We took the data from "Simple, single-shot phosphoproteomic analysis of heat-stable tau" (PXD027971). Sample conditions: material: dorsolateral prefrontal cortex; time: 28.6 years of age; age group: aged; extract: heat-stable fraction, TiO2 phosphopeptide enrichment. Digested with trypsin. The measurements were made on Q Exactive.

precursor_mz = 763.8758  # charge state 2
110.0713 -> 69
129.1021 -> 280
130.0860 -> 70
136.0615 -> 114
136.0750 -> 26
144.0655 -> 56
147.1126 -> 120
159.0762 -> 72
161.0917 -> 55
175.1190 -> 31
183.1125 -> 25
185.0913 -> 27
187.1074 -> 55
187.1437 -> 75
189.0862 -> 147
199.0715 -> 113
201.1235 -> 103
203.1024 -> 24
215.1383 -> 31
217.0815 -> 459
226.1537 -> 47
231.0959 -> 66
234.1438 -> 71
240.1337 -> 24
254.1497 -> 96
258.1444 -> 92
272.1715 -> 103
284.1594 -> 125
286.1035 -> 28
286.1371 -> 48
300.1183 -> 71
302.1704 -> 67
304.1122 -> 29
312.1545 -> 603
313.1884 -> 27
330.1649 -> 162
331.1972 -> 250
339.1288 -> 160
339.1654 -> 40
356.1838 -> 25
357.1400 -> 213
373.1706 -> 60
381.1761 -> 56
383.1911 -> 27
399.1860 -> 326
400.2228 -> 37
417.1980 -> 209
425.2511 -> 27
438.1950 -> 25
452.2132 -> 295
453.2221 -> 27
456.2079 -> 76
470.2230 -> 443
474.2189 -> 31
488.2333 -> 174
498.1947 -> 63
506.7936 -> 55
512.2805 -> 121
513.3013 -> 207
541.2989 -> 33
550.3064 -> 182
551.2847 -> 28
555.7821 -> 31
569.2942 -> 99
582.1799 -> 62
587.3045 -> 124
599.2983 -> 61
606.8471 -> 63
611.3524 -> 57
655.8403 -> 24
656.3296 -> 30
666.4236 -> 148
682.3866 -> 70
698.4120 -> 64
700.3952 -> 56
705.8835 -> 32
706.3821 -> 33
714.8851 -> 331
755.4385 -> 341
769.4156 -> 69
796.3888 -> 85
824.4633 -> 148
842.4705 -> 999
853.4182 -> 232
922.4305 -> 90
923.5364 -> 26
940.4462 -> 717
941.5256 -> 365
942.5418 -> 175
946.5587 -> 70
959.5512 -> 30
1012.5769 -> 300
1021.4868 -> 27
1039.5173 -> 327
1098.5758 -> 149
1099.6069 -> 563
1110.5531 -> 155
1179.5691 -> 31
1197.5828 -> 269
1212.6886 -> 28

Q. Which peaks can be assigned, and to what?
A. y1 (147.11); y2 (234.14); y3 (331.20); y4 (498.19); y7 (796.39); y8 (853.42); y9 (940.45); y10 (1039.52); y11 (1110.55); y11^2+ (555.78); y12 (1197.58); y12^2+ (599.30); y13^2+ (655.84); b2 (217.08); b3 (330.16); b4 (417.20); b5 (488.23); b6 (587.30); y1-H2O (129.10); y1-NH3 (130.09); y3-H2O (313.19); y4-H3PO4 (400.22); y5-H3PO4 (513.30); y7-H3PO4 (698.41); y8-H3PO4 (755.44); y9-H3PO4 (842.47); y9-H2O (922.43); y11-H3PO4 (1012.58); y11-H3PO4^2+ (506.79); y12-H3PO4 (1099.61); y12-H2O (1179.57); y12-H3PO4^2+ (550.31); y13-H3PO4 (1212.69); y13-H3PO4^2+ (606.85); b2-H2O (199.07); b3-H2O (312.15); b4-H2O (399.19); b5-H2O (470.22); b6-H2O (569.29); b7-H2O (656.33); b12-H3PO4 (1098.58); a2 (189.09); a3 (302.17); p-H3PO4^2+ (714.89); internal-SA (159.08); internal-IS-H2O (183.11); internal-PS (185.09); internal-VS (187.11); internal-TI-CO (187.14); internal-IS (201.12); internal-TI (215.14); internal-SAV-H2O (240.13); internal-SAV (258.14)

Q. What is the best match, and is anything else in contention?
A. DTISAVSGGKLS[+79.9663]PSK
Reliability: very high

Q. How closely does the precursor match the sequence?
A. Error -1.2 ppm vs. calculated m/z 763.8767.

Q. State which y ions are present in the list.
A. y1, y2, y3, y4, y7, y8, y9, y10, y11, y12 and y13.

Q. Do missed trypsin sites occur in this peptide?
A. Missed cleavage count: 1; located after K10.

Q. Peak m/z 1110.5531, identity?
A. That peak, m/z 1110.5531, is y11: the last 11 residues (AVSGGKLSPSK), charge 1+.